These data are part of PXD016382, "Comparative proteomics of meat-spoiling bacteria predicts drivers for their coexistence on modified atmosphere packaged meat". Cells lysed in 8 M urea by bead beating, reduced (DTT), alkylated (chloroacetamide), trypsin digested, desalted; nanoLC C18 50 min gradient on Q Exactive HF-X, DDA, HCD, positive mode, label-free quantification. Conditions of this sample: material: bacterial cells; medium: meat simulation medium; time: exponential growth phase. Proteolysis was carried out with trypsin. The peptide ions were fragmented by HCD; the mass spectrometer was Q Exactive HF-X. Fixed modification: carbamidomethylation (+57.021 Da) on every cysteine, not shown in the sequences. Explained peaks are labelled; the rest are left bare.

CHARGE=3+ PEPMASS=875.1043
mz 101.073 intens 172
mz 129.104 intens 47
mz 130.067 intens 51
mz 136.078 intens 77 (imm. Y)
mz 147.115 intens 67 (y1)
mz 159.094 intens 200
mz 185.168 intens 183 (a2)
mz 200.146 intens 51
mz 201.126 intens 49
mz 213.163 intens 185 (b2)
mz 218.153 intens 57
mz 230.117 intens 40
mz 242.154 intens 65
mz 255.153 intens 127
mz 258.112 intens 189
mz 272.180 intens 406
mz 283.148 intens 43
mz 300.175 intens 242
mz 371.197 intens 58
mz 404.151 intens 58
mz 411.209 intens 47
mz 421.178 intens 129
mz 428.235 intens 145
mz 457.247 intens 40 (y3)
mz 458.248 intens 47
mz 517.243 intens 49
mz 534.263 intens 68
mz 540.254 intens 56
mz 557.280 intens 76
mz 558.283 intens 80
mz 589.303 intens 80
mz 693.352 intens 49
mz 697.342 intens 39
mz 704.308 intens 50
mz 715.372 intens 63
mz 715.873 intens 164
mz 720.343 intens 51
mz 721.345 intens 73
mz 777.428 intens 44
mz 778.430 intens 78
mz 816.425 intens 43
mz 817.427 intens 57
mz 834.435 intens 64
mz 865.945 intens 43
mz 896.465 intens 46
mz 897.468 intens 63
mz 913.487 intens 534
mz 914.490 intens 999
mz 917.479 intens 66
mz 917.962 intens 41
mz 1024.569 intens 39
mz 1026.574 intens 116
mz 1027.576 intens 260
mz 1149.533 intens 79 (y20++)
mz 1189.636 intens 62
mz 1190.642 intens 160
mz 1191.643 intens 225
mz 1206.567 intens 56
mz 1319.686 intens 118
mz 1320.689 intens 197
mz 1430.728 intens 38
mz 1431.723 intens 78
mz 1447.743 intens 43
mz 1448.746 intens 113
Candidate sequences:
#1 LVISDM[+15.9949]DGTFLNSAGDFNRPFYK (0.60)
#2 none of these (0.40)
Precursor neutral mass: 2622.291 Da